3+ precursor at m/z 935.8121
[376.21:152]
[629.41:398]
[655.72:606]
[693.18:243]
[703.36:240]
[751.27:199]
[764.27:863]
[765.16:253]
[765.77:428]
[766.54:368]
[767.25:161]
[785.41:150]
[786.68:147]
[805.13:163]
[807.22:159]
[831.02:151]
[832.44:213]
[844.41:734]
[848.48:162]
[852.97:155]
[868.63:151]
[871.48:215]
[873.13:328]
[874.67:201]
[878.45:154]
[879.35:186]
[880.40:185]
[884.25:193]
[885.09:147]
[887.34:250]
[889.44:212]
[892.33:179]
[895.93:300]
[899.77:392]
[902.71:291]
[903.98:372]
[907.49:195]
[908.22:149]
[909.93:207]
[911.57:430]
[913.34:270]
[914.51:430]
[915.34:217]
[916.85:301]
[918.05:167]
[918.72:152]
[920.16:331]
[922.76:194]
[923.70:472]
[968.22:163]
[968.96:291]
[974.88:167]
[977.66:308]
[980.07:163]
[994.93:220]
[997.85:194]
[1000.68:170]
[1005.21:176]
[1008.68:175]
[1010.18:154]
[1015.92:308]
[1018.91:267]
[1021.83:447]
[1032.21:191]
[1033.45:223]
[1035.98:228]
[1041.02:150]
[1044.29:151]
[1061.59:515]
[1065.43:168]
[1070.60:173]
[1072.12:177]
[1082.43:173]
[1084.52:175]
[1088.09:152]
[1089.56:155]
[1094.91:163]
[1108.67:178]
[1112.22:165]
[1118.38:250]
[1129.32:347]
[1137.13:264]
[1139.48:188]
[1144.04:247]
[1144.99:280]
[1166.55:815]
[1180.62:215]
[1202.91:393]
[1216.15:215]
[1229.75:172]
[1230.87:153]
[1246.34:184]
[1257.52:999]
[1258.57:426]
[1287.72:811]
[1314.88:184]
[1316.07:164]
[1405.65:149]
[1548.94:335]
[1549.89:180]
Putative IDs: {"(+229.16)-QFGMAPSIGPVSFPEAQEGLMGIGR": "good, 90%"}
Explained intensity: 33%
Bond coverage: 11 of 24
Protein: Mitochondrial inner membrane m-AAA protease component paraplegin (Spg7, Q3ULF4)
Protein's organism: Mus musculus
Ions assigned:
- 703.36: y7
- 832.44: y8
- 1257.52: y12
- 629.41: y12++
- 844.41: y16++
- 873.13: y17++
- 1021.83: y20++
- 693.18: b4
- 764.27: b5
- 1061.59: b8
- 1118.38: b9
- 1548.94: b13
- 923.70: b16++
- 1137.13: b20++
- 1202.91: b21++
- 1287.72: b23++
- 914.51: b16-H2O++
- 765.16: b5 iso1
- 1258.57: y12 iso1
- 1549.89: b13 iso1

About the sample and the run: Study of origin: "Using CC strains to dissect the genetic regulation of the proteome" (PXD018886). The sample derives from Mus musculus. Sample details: material: liver; strain: Collaborative Cross inbred strains (mixed); mixed: 10 Collaborative Cross mice of both sexes plus pooled reference channel. The protease here was trypsin. Instrument and fragmentation method: Orbitrap Fusion Lumos, CID. The fragment scans are low resolution (about ±0.5 m/z).